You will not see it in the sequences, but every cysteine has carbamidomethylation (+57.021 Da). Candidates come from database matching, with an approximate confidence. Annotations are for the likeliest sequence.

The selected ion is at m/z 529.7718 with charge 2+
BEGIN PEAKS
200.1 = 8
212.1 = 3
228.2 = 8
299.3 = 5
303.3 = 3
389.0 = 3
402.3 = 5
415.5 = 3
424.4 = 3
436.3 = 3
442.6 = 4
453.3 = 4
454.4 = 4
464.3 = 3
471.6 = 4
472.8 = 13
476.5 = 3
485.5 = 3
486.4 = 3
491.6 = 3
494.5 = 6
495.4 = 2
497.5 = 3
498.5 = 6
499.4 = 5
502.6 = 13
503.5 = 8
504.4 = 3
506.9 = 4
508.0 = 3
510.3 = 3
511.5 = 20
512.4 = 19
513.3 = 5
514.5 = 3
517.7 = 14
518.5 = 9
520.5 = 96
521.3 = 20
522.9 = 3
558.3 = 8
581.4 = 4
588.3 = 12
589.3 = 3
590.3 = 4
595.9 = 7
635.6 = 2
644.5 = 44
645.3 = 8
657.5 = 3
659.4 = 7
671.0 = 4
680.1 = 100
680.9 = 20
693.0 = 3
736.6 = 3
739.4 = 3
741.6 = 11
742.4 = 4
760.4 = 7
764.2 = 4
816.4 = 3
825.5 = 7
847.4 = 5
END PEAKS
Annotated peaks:
212.1  b2
299.3  b3
303.3  y2
402.3  y3
472.8  y8++
520.5  p-H2O++
588.3  y4
589.3  y4 13C
659.4  y5
739.4  b7-NH3
760.4  y6
847.4  y7
Matches: {"NPSTAWVQR": "99%"}
PTMs: none
Molecular formula: C46H71N15O14
Error: -1.4 ppm
Cleavages seen: 7 of 8
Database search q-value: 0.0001
Observed mass: 1057.529 Da
Residues the ladder does not order: Q8-R9

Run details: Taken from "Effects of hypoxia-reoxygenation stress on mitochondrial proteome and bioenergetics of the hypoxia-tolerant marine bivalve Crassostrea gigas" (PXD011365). In terms of species, the sample is from Magallana gigas. Conditions of this sample: material: gill mitochondria; extract: phosphoprotein-enriched mitochondrial proteins. Protein digestion was performed with trypsin. Fragmentation was carried out by CID. Expect fragment mass errors of up to 0.5 m/z.